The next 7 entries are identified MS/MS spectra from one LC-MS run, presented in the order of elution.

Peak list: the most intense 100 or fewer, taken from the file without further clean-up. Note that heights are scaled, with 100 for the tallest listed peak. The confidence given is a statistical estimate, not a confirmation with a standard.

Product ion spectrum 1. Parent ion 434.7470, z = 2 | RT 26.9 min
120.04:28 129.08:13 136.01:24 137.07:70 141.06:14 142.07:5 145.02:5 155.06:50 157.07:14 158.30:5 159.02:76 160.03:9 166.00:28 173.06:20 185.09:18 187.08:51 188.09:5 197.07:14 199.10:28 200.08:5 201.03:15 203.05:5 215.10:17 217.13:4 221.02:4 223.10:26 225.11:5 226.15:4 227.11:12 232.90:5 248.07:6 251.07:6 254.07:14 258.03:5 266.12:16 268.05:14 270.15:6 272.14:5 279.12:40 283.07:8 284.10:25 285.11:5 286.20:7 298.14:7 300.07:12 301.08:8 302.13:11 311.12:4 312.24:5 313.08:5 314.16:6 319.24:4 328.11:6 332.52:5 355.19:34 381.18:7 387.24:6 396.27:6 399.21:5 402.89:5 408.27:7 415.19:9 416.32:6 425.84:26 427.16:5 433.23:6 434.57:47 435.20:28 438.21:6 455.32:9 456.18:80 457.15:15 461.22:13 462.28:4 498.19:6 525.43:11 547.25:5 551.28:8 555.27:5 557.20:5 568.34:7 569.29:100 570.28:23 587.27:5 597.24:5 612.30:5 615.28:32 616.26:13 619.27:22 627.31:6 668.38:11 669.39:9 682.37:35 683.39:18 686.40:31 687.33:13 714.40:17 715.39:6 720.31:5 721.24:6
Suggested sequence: DAIITAEK(+8)
Confidence: near certain
Molecular formula: C31[13C]6H65N7[15N]2O14 | Calculated mass: 867.4793 Da | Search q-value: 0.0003 | Protein: m7GpppX diphosphatase (DCS1, Q06151)
Fragment assignments: 155.06 [y1], 284.10 [y2], 355.19 [y3], 456.18 [y4], 569.29 [y5], 682.37 [y6], 187.08 [b2], 300.07 [b3], 714.40 [b7], 137.07 [y1-H2O], 266.12 [y2-H2O], 438.21 [y4-H2O], 551.28 [y5-H2O], 159.02 [a2], 272.14 [a3], 425.84 [parent-H2O²⁺], 457.15 [y4 isotope], 570.28 [y5 isotope], 683.39 [y6 isotope], 715.39 [b7 isotope]

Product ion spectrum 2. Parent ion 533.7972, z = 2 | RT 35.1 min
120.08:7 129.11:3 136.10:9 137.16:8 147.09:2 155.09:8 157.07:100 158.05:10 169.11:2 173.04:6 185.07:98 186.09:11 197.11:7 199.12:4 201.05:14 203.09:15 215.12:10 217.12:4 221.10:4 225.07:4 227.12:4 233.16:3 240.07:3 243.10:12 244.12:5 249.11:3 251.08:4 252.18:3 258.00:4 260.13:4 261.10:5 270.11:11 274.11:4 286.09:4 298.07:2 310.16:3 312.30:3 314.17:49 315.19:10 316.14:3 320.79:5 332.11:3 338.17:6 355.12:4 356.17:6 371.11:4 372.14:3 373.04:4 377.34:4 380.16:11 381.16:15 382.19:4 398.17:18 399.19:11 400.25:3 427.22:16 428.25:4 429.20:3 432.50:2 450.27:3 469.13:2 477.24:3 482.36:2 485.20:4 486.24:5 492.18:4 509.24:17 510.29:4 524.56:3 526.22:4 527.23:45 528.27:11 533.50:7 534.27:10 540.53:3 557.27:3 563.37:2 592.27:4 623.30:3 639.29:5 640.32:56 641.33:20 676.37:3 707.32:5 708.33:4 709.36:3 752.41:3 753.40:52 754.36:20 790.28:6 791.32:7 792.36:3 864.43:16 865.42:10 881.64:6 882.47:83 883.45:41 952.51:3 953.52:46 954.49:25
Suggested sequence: LAELIEQDK(+8)
Confidence: near certain
Molecular formula: C40[13C]6H79N9[15N]2O17 | Calculated mass: 1065.5797 Da | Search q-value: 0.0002 | Protein: Potassium-activated aldehyde dehydrogenase, mitochondrial (ALD4, P46367)
Fragment assignments: 155.09 [y1], 270.11 [y2], 398.17 [y3], 527.23 [y4], 640.32 [y5], 753.40 [y6], 882.47 [y7], 953.52 [y8], 185.07 [b2], 314.17 [b3], 427.22 [b4], 380.16 [y3-H2O], 381.16 [y3-NH3], 509.24 [y4-H2O], 623.30 [y5-NH3], 864.43 [y7-H2O], 157.07 [a2], 286.09 [a3], 382.19 [y3-NH3 isotope], 428.25 [b4 isotope], 528.27 [y4 isotope], 641.33 [y5 isotope], 754.36 [y6 isotope], 883.45 [y7 isotope], 954.49 [y8 isotope]

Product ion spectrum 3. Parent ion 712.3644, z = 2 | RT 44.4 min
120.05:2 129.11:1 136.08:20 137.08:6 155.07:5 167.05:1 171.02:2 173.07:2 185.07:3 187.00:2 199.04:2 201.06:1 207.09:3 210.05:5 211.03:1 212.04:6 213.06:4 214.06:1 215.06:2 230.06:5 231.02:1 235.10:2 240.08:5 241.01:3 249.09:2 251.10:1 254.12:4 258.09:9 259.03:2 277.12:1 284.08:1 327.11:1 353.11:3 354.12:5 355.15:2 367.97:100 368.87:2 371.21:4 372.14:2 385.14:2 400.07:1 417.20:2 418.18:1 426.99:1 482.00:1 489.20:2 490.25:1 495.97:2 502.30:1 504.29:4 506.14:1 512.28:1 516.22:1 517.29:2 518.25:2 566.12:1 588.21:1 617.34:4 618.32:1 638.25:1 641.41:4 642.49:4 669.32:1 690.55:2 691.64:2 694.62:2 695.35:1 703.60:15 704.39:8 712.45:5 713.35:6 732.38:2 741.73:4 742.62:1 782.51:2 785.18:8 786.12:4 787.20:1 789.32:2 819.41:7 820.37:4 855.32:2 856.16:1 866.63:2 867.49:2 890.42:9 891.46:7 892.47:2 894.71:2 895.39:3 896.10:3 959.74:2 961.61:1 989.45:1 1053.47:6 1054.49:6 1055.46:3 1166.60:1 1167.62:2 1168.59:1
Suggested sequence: QELYASDISYVK(+8)
Confidence: near certain
Molecular formula: C58[13C]6H98N12[15N]2O22 | Calculated mass: 1422.7122 Da | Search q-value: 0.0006 | Protein: Elongator complex protein 1 (IKI3, Q06706)
Fragment assignments: 155.07 [y1], 254.12 [y2], 417.20 [y3], 504.29 [y4], 617.34 [y5], 819.41 [y7], 890.42 [y8], 1053.47 [y9], 258.09 [b2], 371.21 [b3], 240.08 [b2-H2O], 353.11 [b3-H2O], 354.12 [b3-NH3], 230.06 [a2], 703.60 [parent-H2O²⁺], 136.08 [Imm-Y], 355.15 [b3-NH3 isotope], 618.32 [y5 isotope], 820.37 [y7 isotope], 891.46 [y8 isotope]

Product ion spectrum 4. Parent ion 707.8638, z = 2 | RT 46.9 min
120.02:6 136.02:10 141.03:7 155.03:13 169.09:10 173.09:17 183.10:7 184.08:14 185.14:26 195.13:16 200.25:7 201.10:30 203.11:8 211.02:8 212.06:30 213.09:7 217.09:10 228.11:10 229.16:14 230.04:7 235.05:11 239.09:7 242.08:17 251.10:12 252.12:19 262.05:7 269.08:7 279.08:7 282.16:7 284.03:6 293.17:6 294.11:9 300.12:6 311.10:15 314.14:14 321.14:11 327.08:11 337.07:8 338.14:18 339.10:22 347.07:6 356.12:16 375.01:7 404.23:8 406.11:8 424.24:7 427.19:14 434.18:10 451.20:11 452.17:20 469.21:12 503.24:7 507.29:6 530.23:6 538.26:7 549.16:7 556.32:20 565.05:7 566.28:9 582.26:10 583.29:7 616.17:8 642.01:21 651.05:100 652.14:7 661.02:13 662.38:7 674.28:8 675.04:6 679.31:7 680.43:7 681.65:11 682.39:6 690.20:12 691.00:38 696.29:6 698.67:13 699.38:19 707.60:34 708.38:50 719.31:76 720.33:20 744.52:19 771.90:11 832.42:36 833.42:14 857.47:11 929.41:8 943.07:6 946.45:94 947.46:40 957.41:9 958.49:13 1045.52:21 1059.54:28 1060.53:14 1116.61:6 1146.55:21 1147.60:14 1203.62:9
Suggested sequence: NPGSINIYEIER(+10)
Confidence: near certain
Molecular formula: C55[13C]6H97N13[15N]4O21 | Calculated mass: 1413.7128 Da | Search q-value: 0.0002 | Protein: Eukaryotic translation initiation factor 3 subunit I (TIF34, P40217)
Fragment assignments: 185.14 [y1], 314.14 [y2], 427.19 [y3], 556.32 [y4], 719.31 [y5], 832.42 [y6], 946.45 [y7], 1059.54 [y8], 530.23 [y8²⁺], 1146.55 [y9], 1203.62 [y10], 651.05 [y11²⁺], 212.06 [b2], 269.08 [b3], 356.12 [b4], 469.21 [b5], 583.29 [b6], 696.29 [b7], 538.26 [y4-H2O], 929.41 [y7-NH3], 195.13 [b2-NH3], 251.10 [b3-H2O], 252.12 [b3-NH3], 338.14 [b4-H2O], 339.10 [b4-NH3], 451.20 [b5-H2O], 452.17 [b5-NH3], 566.28 [b6-NH3], 679.31 [b7-NH3], 184.08 [a2], 136.02 [Imm-Y], 720.33 [y5 isotope], 833.42 [y6 isotope], 947.46 [y7 isotope], 1060.53 [y8 isotope], 1147.60 [y9 isotope]

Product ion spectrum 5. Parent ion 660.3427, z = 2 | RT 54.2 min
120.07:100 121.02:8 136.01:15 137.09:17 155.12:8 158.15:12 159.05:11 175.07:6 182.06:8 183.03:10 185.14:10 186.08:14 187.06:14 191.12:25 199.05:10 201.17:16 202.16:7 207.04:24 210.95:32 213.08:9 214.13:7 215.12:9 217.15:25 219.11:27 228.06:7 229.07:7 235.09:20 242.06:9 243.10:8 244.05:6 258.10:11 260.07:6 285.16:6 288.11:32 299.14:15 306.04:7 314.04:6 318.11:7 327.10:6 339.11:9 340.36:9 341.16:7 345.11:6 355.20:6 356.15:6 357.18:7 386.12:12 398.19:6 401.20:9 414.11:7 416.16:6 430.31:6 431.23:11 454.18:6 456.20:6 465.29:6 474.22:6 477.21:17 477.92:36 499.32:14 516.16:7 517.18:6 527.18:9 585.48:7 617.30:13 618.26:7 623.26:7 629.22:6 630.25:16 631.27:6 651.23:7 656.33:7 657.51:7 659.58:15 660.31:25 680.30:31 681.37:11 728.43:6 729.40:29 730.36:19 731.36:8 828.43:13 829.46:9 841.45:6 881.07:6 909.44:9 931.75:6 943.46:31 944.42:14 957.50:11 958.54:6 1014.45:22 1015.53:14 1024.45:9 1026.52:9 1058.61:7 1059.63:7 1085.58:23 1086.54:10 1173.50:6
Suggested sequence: FSAADVVMLSGSK(+8)
Confidence: near certain
Molecular formula: C51[13C]6H94N12[15N]2O19S | Calculated mass: 1318.6682 Da | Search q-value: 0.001 | Protein: Metacaspase-1 (MCA1, Q08601)
Fragment assignments: 155.12 [y1], 242.06 [y2], 299.14 [y3], 386.12 [y4], 499.32 [y5], 630.25 [y6], 729.40 [y7], 828.43 [y8], 943.46 [y9], 1014.45 [y10], 1085.58 [y11], 235.09 [b2], 306.04 [b3], 137.09 [y1-H2O], 217.15 [b2-H2O], 288.11 [b3-H2O], 474.22 [b5-H2O], 207.04 [a2], 631.27 [y6 isotope], 944.42 [y9 isotope], 1015.53 [y10 isotope], 1086.54 [y11 isotope]

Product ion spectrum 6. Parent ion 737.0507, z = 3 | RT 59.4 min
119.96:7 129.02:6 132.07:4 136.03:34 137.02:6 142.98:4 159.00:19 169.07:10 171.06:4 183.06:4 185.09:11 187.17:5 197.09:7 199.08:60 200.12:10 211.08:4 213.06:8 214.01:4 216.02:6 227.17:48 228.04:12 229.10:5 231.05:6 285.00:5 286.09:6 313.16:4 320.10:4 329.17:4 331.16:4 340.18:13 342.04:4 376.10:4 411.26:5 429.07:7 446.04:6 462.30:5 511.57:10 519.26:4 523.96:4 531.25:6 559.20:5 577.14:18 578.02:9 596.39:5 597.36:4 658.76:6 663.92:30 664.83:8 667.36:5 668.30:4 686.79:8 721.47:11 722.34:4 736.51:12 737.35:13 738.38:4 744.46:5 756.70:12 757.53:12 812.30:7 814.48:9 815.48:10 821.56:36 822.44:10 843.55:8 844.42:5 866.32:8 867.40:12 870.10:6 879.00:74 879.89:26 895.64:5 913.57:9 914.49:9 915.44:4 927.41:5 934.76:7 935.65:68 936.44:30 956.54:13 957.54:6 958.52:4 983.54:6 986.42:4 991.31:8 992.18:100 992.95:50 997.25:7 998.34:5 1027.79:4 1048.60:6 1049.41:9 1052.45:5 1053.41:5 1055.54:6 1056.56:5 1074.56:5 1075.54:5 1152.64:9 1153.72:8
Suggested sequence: IIILDEADSMTADAQSALR(+10)R(+10)
Confidence: near certain
Molecular formula: C79[13C]12H157N19[15N]8O33S | Calculated mass: 2208.1323 Da | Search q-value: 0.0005 | Protein: Replication factor C subunit 2 (RFC2, P40348)
Fragment assignments: 185.09 [y1], 936.44 [y8], 663.92 [y12²⁺], 756.70 [y14²⁺], 879.00 [y16²⁺], 935.65 [y17²⁺], 992.18 [y18²⁺], 1048.60 [y19²⁺], 227.17 [b2], 340.18 [b3], 199.08 [a2], 721.47 [y13²⁺ or b14-H2O²⁺], 821.56 [y15²⁺ or y7]

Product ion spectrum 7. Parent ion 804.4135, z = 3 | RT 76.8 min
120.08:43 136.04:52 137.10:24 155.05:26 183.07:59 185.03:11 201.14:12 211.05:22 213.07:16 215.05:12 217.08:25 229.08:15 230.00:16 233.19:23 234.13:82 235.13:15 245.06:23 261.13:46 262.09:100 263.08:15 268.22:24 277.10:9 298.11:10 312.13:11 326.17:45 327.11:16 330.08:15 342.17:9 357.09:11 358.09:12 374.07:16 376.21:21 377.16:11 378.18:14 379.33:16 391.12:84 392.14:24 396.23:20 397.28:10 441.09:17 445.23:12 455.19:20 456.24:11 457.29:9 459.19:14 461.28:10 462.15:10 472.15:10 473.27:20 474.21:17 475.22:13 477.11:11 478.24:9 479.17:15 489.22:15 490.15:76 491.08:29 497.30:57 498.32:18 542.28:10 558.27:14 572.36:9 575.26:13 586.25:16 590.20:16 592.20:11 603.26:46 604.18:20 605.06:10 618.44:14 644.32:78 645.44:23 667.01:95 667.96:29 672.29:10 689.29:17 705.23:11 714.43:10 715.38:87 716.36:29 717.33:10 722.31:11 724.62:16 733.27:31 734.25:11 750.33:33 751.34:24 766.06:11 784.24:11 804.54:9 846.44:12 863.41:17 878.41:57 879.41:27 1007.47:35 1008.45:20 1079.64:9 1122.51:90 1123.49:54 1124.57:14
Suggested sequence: NFEVLFLTDPIDEYAFTQLK(+8)
Confidence: near certain
Molecular formula: C108[13C]6H167N21[15N]2O34 | Calculated mass: 2410.2188 Da | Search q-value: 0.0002
Fragment assignments: 155.05 [y1], 268.22 [y2], 396.23 [y3], 497.30 [y4], 644.32 [y5], 715.38 [y6], 878.41 [y7], 1007.47 [y8], 1122.51 [y9], 618.44 [y10²⁺], 667.01 [y11²⁺], 262.09 [b2], 391.12 [b3], 490.15 [b4], 603.26 [b5], 750.33 [b6], 863.41 [b7], 378.18 [y3-H2O], 245.06 [b2-NH3], 374.07 [b3-NH3], 472.15 [b4-H2O], 586.25 [b5-NH3], 733.27 [b6-NH3], 846.44 [b7-NH3], 234.13 [a2], 462.15 [a4], 575.26 [a5], 722.31 [a6], 120.08 [Imm-F], 136.04 [Imm-Y], 392.14 [b3 isotope], 491.08 [b4 isotope], 498.32 [y4 isotope], 604.18 [b5 isotope], 716.36 [y6 isotope], 734.25 [b6-NH3 isotope], 879.41 [y7 isotope], 1123.49 [y9 isotope]

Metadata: Sample species: Saccharomyces cerevisiae. Conditions of this sample: material: chromatin fraction. The protein sample was treated with trypsin for digestion. Data were collected with HCD fragmentation on Orbitrap Fusion. Fragment masses are of low resolution, good to about 0.5 m/z.